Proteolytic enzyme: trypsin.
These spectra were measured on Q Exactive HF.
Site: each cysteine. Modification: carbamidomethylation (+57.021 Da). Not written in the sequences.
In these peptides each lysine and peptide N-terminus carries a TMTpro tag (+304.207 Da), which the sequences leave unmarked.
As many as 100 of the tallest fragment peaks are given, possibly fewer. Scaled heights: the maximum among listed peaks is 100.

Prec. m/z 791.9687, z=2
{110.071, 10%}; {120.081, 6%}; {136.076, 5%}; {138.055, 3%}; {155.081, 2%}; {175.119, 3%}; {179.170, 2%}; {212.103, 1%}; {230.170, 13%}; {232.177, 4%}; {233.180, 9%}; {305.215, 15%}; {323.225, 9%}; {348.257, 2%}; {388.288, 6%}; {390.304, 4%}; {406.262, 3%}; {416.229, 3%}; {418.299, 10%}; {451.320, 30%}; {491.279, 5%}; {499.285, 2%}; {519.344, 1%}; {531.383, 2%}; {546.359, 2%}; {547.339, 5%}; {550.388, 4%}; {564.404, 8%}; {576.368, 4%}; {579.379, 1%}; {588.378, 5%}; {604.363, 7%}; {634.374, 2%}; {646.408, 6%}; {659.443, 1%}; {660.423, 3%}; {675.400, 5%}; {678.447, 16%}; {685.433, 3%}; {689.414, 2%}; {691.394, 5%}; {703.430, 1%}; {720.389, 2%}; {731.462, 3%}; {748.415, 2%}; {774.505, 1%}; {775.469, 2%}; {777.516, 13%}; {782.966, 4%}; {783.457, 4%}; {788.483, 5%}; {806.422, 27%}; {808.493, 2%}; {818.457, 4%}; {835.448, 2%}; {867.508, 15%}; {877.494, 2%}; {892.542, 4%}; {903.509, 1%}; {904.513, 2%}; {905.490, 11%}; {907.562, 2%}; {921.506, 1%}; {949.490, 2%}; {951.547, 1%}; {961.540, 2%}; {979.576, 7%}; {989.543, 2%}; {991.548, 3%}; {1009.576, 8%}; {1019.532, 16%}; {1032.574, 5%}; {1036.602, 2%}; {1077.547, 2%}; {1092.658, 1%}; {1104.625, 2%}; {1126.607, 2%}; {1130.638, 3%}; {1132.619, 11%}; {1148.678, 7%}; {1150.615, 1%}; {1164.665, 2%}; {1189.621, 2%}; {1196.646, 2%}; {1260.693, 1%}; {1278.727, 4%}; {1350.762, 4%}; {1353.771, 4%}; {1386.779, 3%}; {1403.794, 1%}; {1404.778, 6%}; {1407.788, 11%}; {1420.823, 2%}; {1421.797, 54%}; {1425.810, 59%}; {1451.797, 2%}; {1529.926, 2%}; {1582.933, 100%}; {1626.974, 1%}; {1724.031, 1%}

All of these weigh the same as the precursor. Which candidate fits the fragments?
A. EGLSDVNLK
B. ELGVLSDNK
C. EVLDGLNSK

A - EGLSDVNLK. How many b and y ions match? 14 for A, 7 for B and 4 for C.

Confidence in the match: very strong
Fragment ions:
305.215	intact tag
406.262	a1
451.320	y1
491.279	b2
564.404	y2
576.368	a3
604.363	b3
678.447	y3
691.394	b4
777.516	y4
782.966	parent-18^2+
783.457	parent-17^2+
806.422	b5
877.494	a6
892.542	y5
905.490	b6
979.576	y6
1019.532	b7
1092.658	y7
1104.625	a8
1132.619	b8
1582.933	parent